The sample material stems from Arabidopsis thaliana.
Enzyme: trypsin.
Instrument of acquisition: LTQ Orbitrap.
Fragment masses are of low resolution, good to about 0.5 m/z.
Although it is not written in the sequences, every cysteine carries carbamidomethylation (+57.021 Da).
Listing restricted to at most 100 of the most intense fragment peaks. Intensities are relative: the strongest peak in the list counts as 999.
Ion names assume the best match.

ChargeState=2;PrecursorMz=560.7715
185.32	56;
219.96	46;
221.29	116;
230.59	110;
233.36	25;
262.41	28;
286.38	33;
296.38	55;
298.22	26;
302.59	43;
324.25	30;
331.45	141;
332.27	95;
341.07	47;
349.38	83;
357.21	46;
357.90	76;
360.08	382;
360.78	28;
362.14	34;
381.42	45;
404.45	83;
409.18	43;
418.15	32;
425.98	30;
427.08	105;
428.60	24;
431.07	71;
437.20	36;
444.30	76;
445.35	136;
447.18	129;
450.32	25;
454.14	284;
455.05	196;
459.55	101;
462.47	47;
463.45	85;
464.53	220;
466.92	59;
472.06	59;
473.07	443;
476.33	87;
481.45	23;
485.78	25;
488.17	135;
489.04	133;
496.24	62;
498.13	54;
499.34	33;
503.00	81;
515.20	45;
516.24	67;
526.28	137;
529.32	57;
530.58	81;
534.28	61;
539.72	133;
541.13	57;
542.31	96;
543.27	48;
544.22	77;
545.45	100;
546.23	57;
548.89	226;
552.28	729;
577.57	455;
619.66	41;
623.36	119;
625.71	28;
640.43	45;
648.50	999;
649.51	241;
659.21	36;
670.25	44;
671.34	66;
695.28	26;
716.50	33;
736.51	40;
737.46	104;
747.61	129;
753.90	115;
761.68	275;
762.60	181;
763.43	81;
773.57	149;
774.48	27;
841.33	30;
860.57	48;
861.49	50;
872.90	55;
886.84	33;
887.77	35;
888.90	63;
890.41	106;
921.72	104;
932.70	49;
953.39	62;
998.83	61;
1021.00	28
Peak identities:
349.38 → y3+
360.08 → b3+
444.30 → y4-H2O+
445.35 → y4-NH3+ or a4+
462.47 → y4+
473.07 → b4+
526.28 → b5-H2O+
544.22 → b5+
577.57 → y5+
648.50 → y6+
649.51 → y6+ M+1
659.21 → b6+
761.68 → y7+
890.41 → y8+
Call: DDEIADLTTK
Match probability: 99%
Could also be: none close
Error: -1.0 ppm | Cleavages seen: 6 of 9 | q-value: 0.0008 | Precursor neutral mass: 1119.528 Da